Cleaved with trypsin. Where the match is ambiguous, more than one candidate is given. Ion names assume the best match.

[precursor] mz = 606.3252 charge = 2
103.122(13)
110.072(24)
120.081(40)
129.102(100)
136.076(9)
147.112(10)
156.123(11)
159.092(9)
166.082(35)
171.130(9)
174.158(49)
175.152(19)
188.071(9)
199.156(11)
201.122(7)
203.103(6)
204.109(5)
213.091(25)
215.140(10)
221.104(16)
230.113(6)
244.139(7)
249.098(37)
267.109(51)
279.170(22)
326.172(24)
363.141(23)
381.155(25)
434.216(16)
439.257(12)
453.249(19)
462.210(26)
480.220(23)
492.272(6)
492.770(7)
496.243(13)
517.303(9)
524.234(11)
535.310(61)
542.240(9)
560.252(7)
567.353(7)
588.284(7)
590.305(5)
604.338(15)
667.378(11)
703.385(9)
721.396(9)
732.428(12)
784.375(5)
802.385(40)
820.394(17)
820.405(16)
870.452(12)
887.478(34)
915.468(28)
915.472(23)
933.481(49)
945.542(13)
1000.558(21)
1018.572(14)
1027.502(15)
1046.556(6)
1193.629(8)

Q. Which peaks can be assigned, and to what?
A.
- 110.072: Imm-H
- 120.081: Imm-F
- 249.098: b_2-18
- 267.109: b_2
- 279.170: y_2
- 326.172: int PDI
- 363.141: b_3-18
- 381.155: b_3
- 439.257: int PDIL
- 462.210: b_4-18
- 480.220: b_4
- 590.305: b_5-18
- 604.338: y_5
- 732.428: y_6
- 802.385: b_7-18
- 820.394: b_7
- 915.468: b_8-18
- 933.481: b_8
- 945.542: y_8
- 1018.572: a_9
- 1046.556: b_9

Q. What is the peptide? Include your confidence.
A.
1. EHNVKPDILF 0.99